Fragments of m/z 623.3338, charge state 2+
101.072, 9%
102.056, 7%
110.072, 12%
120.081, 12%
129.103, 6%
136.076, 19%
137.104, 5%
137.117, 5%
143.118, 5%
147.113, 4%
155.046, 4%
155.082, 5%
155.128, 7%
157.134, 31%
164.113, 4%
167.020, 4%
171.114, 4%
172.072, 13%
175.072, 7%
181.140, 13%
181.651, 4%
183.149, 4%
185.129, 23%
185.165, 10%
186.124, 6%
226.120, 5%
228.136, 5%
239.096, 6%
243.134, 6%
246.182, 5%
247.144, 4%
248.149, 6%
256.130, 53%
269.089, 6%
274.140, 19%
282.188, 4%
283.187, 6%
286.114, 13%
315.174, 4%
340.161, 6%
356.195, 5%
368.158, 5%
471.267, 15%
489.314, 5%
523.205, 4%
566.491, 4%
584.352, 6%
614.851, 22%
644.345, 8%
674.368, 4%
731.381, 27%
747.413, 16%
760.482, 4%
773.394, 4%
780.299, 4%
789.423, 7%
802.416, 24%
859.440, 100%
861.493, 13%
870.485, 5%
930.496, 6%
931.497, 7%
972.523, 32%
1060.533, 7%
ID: SSVIGASSQFTR(+6)
Confidence: 99%
Mods: a heavy SILAC label on R12
Precursor error: +5.9 ppm
Backbone bonds with an ion: 8 of 11
Protein: Phosducin-like protein (PDCL, Q13371)
Location: 219-230
Observed mass: 1244.653 Da
Stretches of unproven order: S8-F10
Assignments:
mz,ion
101.072,imm Q
120.081,imm F
143.118,internal IG-CO
164.113,y1-NH3
171.114,internal IG
175.072,b2
181.140,y1
256.130,b3-H2O
274.140,b3
282.188,y2
644.345,y5
731.381,y6
802.416,y7
859.440,y8
972.523,y9

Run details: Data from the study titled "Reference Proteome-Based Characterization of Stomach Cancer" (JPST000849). The analysed material came from Homo sapiens. Conditions of this sample: strain: SNU-16; material: cells; health: stomach cancer; fraction: fraction 6. Peptides were produced with trypsin as the protease. Instrument and fragmentation method: Q Exactive, HCD.